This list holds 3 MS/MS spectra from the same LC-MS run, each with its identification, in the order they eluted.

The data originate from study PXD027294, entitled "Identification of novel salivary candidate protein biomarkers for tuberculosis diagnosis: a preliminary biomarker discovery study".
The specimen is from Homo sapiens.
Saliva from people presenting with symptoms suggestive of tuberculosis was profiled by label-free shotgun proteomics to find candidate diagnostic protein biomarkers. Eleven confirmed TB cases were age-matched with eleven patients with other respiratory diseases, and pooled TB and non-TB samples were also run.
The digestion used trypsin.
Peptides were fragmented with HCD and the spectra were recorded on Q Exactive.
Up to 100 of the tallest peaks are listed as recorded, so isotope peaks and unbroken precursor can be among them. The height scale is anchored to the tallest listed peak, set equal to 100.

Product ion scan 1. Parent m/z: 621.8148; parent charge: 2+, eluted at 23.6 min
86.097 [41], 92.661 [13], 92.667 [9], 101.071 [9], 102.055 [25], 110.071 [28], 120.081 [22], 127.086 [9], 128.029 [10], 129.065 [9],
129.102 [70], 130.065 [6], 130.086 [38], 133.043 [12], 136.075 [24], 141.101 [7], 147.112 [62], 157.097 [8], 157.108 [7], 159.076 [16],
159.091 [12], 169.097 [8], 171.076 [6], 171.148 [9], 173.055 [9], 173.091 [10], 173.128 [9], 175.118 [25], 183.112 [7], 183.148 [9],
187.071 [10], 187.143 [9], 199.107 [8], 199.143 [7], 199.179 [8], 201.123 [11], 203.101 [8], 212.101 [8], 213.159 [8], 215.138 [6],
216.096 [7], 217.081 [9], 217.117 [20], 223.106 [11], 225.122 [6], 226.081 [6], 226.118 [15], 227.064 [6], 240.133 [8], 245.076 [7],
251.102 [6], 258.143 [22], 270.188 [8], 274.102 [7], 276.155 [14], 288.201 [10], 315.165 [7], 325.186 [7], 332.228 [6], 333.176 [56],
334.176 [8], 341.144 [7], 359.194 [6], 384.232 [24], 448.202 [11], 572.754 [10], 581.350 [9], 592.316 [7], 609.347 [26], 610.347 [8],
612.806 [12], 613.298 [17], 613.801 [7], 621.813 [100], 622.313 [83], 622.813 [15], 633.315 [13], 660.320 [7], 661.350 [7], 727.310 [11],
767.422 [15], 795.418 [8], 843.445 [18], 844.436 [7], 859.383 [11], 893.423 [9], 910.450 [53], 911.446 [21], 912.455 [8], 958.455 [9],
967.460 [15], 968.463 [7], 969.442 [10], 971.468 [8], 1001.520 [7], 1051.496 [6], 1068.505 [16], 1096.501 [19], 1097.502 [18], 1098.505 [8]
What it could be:
1. RLNPQWDGEK | firm, 99%
Elemental formula: C54H83N17O17; Calculated monoisotopic mass: 1241.6153 Da; Intensity explained: 60%; Protein: Lactoperoxidase (LPO, P22079); Residues: 399-408; Observed mass: 1241.615 Da
Assigned peaks: L/I immonium = 86.097, Q immonium = 101.071, E immonium = 102.055, y1-H2O = 129.102, y1-NH3 = 130.086, y1 = 147.112, W immonium = 159.091, y2-H2O = 258.143, b2 = 270.188, y2 = 276.155, y3-H2O = 315.165, int. LNP = 325.186, y3 = 333.176, y3 13C = 334.176, b3 = 384.232, y4 = 448.202, a5 = 581.350, b5-NH3 = 592.316, b5 = 609.347, b5 13C = 610.347, prec-H2O++ = 612.806, prec-NH3++ = 613.298, prec-NH3++ 13C = 613.801, prec++ = 621.813, prec++ 13C = 622.313, prec++ 13C2 = 622.813, a6 = 767.422, b6 = 795.418, y7 = 859.383, b7-NH3 = 893.423, b7 = 910.450, b7 13C = 911.446, b7 13C2 = 912.455, b8 = 967.460, b8 13C = 968.463, y9-H2O = 1068.505, b9 = 1096.501, b9 13C = 1097.502, b9 13C2 = 1098.505

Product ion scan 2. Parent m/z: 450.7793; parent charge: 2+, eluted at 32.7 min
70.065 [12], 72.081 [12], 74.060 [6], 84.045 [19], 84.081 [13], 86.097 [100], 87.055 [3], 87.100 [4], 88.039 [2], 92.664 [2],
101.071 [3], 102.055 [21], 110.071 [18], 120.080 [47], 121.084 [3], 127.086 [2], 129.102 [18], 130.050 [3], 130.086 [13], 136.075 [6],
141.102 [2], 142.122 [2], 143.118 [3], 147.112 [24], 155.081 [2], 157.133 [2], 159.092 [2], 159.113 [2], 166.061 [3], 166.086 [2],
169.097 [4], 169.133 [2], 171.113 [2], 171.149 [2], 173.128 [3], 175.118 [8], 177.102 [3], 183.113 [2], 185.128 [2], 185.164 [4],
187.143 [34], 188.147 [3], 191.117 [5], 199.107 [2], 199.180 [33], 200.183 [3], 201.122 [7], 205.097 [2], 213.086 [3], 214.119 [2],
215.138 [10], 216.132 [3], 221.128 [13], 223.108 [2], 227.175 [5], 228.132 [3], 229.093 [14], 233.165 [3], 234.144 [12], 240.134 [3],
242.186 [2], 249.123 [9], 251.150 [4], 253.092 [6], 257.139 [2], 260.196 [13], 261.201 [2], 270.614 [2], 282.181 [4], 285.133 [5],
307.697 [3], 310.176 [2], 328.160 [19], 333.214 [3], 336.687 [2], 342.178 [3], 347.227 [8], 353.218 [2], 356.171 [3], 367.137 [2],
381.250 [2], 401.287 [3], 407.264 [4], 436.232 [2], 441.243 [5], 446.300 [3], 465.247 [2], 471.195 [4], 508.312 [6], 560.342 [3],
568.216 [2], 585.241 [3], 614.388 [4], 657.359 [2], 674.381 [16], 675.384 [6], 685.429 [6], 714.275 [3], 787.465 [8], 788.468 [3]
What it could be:
1. LLNNVISK | firm, 99%
Elemental formula: C40H73N11O12; Calculated monoisotopic mass: 899.5440 Da; Intensity explained: 45%; Protein: BPI fold-containing family A member 2 (BPIFA2, Q96DR5); Residues: 84-91; Observed mass: 899.544 Da
Assigned peaks: V immonium = 72.081, K-NH3 immonium = 84.081, L/I immonium = 86.097, N immonium = 87.055, L/I immonium 13C = 87.100, y1-H2O = 129.102, y1-NH3 = 130.086, y1 = 147.112, a2 = 199.180, a2 13C = 200.183, y4-NH3++ = 215.138, y2-H2O = 216.132, b2 = 227.175, y2 = 234.144, int. NNV = 328.160, int. LNN = 342.178, y3 = 347.227, int. LNNV = 441.243, y4 = 446.300, y5 = 560.342, y6-NH3 = 657.359, y6 = 674.381, y6 13C = 675.384, y7 = 787.465, y7 13C = 788.468

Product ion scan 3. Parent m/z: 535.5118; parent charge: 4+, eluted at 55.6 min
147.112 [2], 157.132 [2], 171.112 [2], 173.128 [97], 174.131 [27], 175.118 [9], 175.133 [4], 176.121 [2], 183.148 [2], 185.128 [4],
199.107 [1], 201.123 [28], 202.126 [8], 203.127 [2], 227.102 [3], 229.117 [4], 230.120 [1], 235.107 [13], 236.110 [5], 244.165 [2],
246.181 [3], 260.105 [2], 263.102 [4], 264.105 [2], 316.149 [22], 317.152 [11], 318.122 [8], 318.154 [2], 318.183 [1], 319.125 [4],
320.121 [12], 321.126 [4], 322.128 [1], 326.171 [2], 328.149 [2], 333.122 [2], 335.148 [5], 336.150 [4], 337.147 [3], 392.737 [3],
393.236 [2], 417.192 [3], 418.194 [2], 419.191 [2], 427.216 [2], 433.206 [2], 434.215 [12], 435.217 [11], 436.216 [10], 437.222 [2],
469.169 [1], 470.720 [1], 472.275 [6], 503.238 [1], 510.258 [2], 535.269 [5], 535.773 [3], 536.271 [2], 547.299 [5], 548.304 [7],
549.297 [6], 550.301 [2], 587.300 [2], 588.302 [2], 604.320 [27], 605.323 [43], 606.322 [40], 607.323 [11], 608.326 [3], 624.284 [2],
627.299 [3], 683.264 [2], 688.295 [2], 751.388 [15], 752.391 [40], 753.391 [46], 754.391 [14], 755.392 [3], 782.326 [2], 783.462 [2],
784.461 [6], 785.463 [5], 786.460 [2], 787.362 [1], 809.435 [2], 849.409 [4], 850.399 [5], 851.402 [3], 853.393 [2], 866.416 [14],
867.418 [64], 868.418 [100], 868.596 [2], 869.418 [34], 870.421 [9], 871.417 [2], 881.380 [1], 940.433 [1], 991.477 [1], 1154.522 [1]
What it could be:
1. TPEVTC[+57.0215]VVVDVSHEDPEVK | firm, 99%
Elemental formula: C91H147N23O34S; Calculated monoisotopic mass: 2138.0202 Da; Intensity explained: 19%; Observed mass: 2138.018 Da
Assigned peaks: y1 = 147.112, a2 = 171.112, b2 = 199.107, y2 = 246.181, b3 = 328.149, b4 = 427.216, y8++ = 470.720, y4 = 472.275, b5-H2O = 510.258, y5 = 587.300, y11++ = 627.299, b6 = 688.295, b7 = 787.362, b8-H2O = 868.418, b8-H2O 13C = 869.418, b8-H2O 13C2 = 870.421, b8-H2O 13C3 = 871.417, y8 = 940.433, y10 = 1154.522